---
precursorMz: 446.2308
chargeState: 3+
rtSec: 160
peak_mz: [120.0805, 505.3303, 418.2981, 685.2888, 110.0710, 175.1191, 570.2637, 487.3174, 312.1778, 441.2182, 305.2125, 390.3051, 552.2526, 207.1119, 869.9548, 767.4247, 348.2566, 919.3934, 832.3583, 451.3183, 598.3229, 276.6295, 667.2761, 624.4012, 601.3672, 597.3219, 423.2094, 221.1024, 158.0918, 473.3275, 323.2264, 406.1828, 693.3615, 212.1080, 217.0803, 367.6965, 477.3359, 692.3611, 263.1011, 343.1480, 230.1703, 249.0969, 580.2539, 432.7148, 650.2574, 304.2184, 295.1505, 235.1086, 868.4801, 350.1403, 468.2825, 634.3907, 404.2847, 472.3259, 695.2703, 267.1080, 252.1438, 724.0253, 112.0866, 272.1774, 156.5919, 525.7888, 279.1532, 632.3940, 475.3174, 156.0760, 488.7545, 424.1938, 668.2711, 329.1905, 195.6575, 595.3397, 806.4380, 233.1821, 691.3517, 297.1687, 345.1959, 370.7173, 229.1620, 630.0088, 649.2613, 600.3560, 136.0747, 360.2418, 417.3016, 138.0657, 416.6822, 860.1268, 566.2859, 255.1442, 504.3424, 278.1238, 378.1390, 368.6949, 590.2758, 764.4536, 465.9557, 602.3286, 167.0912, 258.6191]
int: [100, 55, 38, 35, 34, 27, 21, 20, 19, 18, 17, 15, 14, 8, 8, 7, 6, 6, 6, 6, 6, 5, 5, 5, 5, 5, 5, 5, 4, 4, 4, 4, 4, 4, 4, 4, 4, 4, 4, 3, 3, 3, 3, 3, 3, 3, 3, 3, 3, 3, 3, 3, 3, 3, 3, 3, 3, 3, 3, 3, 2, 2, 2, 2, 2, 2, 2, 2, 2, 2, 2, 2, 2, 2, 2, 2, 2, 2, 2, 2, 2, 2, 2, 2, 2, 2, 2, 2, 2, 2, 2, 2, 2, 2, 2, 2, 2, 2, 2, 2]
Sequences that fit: {"[TMTpro]-LSFDEEHR": 0.99}
Formula: C52[13C]7H90N14[15N]2O19
Theoretical neutral mass: 1335.6744 Da
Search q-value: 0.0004
Protein match: Adenomatous polyposis coli protein (APC, P25054)
Species: Homo sapiens
Residues the ladder does not order: none
Identified fragments:
ion	m/z
y(1)	175.1191
y(2)	312.1778
y(2)^2	156.5919
y(3)	441.2182
y(4)	570.2637
y(5)	685.2888
y(5)^2	343.1480
y(6)	832.3583
y(6)^2	416.6822
y(6)^3	278.1238
y(7)	919.3934
b(1)	418.2981
b(2)	505.3303
b(4)	767.4247
y(1)-NH3	158.0918
y(2)-NH3	295.1505
y(3)-H2O	423.2094
y(3)-NH3	424.1938
y(3)-H2O^2	212.1080
y(4)-H2O	552.2526
y(4)-H2O^2	276.6295
y(5)-H2O	667.2761
b(2)-H2O	487.3174
b(3)-H2O	634.3907
a(1)	390.3051
a(2)	477.3359
a(3)	624.4012
SF-CO internal	207.1119
SF internal	235.1086
EH-H2O internal	249.0969
FD internal	263.1011
EH internal	267.1080
imm(H)	110.0710
imm(R-NH3)	112.0866
imm(F)	120.0805
cleaved tag	305.2125

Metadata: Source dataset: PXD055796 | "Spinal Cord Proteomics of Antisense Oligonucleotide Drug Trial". The sample was prepared from Homo sapiens. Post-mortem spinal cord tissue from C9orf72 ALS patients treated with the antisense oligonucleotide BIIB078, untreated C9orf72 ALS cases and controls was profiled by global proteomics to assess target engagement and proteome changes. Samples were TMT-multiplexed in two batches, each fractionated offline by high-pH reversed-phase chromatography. Digestion protease: trypsin. Fragmentation by HCD; spectra measured on Orbitrap Astral.